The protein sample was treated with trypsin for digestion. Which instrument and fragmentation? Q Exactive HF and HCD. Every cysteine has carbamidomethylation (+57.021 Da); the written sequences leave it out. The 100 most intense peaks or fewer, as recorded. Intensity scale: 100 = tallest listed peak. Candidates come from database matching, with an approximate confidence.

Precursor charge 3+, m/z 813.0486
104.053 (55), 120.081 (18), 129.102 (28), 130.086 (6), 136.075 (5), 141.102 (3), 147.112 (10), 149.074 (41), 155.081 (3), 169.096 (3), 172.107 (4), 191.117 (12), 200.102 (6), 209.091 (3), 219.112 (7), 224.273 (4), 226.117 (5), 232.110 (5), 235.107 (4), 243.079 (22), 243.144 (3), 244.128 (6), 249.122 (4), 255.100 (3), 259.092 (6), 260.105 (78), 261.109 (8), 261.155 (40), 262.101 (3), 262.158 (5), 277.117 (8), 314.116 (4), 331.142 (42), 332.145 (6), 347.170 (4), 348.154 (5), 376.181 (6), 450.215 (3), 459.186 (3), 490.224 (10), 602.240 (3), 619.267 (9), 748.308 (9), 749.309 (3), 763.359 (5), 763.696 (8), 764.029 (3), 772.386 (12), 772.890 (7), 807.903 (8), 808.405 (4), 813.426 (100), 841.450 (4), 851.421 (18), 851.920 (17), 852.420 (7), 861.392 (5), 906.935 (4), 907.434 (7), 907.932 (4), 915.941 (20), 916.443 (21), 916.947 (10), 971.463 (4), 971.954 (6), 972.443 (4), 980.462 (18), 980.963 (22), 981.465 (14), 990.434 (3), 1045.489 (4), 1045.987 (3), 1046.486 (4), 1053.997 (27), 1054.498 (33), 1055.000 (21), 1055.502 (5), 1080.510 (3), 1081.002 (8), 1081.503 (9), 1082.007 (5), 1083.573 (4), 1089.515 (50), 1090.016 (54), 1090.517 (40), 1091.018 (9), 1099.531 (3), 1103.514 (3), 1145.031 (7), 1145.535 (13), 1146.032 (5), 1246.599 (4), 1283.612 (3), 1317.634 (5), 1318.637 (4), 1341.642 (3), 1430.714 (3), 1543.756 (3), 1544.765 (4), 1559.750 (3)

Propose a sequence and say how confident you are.
1. MQAFEESAGLNRLEIEENDNK - 0.99

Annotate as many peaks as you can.
y1 147.112 | y2 261.155 | y3 376.181 | y4 490.224 | y5 619.267 | y6 748.308 | y7 861.392 | y8 990.434 | y9 1103.514 | y13 1543.756 | y13(2+) 772.386 | y14(2+) 807.903 | y15(2+) 851.421 | y16(2+) 915.941 | y17(2+) 980.462 | y18(2+) 1053.997 | y19(2+) 1089.515 | b2 260.105 | b3 331.142 | y1-H2O 129.102 | y1-NH3 130.086 | y2-H2O 243.144 | y2-NH3 244.128 | y5-NH3 602.240 | y16-H2O(2+) 906.935 | y16-NH3(2+) 907.434 | y17-H2O(2+) 971.463 | y17-NH3(2+) 971.954 | y18-NH3(2+) 1045.489 | y19-H2O(2+) 1080.510 | y19-NH3(2+) 1081.002 | y20-NH3(2+) 1145.031 | b2-NH3 243.079 | b3-NH3 314.116 | a2 232.110 | int. QA-CO 172.107 | int. AF-CO 191.117 | int. QA 200.102 | int. AF 219.112 | int. FE-CO 249.122 | int. EE 259.092 | int. FE 277.117 | int. QAF 347.170 | int. AFE 348.154 | immonium M 104.053 | immonium F 120.081 | b2 isotope 261.109 | y2 isotope 262.158 | b3 isotope 332.145 | y6 isotope 749.309 | y13(2+) isotope 772.890 | y14(2+) isotope 808.405 | y15(2+) isotope 851.920 | y15(2+) 2nd isotope 852.420 | y16-NH3(2+) isotope 907.932 | y16(2+) isotope 916.443 | y16(2+) 2nd isotope 916.947 | y17(2+) isotope 980.963 | y17(2+) 2nd isotope 981.465 | y18-NH3(2+) isotope 1045.987 | y18-NH3(2+) 2nd isotope 1046.486 | y18(2+) isotope 1054.498 | y18(2+) 2nd isotope 1055.000 | y18(2+) 3rd isotope 1055.502 | y19-NH3(2+) isotope 1081.503 | y19-NH3(2+) 2nd isotope 1082.007 | y19(2+) isotope 1090.016 | y19(2+) 2nd isotope 1090.517 | y19(2+) 3rd isotope 1091.018 | y20-NH3(2+) isotope 1145.535 | y20-NH3(2+) 2nd isotope 1146.032 | y13 isotope 1544.765

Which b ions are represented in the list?
b2 and b3.